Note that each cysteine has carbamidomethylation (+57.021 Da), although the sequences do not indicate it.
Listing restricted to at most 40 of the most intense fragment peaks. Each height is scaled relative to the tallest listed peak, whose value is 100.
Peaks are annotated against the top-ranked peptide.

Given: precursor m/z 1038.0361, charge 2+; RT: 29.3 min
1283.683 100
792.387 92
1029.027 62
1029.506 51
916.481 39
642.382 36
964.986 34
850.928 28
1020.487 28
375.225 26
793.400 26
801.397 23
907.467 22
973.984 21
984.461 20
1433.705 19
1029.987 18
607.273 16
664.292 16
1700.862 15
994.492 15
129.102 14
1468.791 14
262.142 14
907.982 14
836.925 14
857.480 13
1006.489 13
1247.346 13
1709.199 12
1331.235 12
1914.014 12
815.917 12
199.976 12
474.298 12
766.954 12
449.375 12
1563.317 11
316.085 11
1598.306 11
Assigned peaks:
mz,ion
129.102,y1-H2O+
262.142,y2+
375.225,y3+
474.298,y4+
607.273,b5+
642.382,y6+
664.292,b6+
792.387,b7+
801.397,b15++
850.928,b16++
857.480,y8+
907.467,b17++
916.481,y17++
964.986,b18++
973.984,y18++
1029.027,p-H2O++
1029.506,p-NH3++
1283.683,y12+
1433.705,b13+
1468.791,y14+
1700.862,b16+
Matches:
#1 KDSFEGKPSLEQSPAVLDK, 99%
Formula: C91H147N23O32; Monoisotopic mass: 2074.0582 Da; Explained intensity: 71%; Residues whose order the peaks leave open: S3-E5, P8-E11, Q12-S13, P14-A15

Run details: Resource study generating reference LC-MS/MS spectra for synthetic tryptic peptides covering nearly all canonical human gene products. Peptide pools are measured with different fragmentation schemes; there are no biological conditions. Experimental condition: run type: standard. Method used for fragmentation: HCD. The sample consists of synthetic peptides.